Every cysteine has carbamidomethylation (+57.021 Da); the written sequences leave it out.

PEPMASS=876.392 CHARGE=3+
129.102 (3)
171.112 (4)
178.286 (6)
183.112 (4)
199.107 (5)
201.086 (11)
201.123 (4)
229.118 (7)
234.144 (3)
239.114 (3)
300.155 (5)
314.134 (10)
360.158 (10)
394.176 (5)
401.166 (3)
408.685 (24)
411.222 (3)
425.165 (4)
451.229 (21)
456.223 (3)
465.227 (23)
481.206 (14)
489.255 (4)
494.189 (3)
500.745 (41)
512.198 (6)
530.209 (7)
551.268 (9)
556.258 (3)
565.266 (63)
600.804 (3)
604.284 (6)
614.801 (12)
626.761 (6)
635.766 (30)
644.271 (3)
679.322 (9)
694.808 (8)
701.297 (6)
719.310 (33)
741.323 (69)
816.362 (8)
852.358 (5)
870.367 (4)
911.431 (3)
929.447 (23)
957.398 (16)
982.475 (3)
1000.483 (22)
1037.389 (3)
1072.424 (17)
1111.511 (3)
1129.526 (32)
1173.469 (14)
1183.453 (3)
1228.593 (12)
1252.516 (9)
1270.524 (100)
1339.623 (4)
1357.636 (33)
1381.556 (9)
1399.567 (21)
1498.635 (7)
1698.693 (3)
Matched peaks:
129.102: y1-H2O+
171.112: int. PT-CO
199.107: int. PT
201.086: int. AE
201.123: int. LD-CO
229.118: int. LD
234.144: y2+
239.114: b2+
300.155: int. AEV
314.134: int. PTD
360.158: b6++
394.176: y3+
401.166: int. PTDS
408.685: b7++
411.222: int. PIAE
456.223: b8-H2O++
465.227: b8++
481.206: y4+
489.255: b4+
500.745: b9++
530.209: int. PTDSE
556.258: b10-H2O++
565.266: b10++
604.284: b5+
614.801: b11++
626.761: y11-H2O++
635.766: y11++
644.271: y5+
679.322: b12++
701.297: b6-H2O+
719.310: b6+
741.323: y6+
816.362: b7+
852.358: y7-H2O+
870.367: y7+
911.431: b8-H2O+
929.447: b8+
957.398: y8+
982.475: b9-H2O+
1000.483: b9+
1072.424: y9+
1111.511: b10-H2O+
1129.526: b10+
1173.469: y10+
1228.593: b11+
1252.516: y11-H2O+
1270.524: y11+
1339.623: b12-H2O+
1357.636: b12+
1381.556: y12-H2O+
1399.567: y12+
1498.635: y13+
Proposed sequence: HTHLDDPIAEVEPTDSEPYSCSK (very high)
Calculated monoisotopic mass: 2626.1493 Da
Share of listed intensity explained: 91%
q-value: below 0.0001
Protein match: Rap guanine nucleotide exchange factor 6 (RAPGEF6, Q8TEU7)
Protein's organism: Homo sapiens
Observed mass: 2626.154 Da
Order not fixed by the main ion series: H1-T2, H3-L4, S22-K23

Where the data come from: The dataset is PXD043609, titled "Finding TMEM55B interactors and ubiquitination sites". The biological material was derived from Homo sapiens. Experimental condition: strain: U2OS; material: cells; genotype: overexpression of TMEM55B-GFP; extract: GFP immunoprecipitation, gel bands. Enzyme used for proteolysis: trypsin. Run on Orbitrap Fusion Lumos, fragmented with HCD.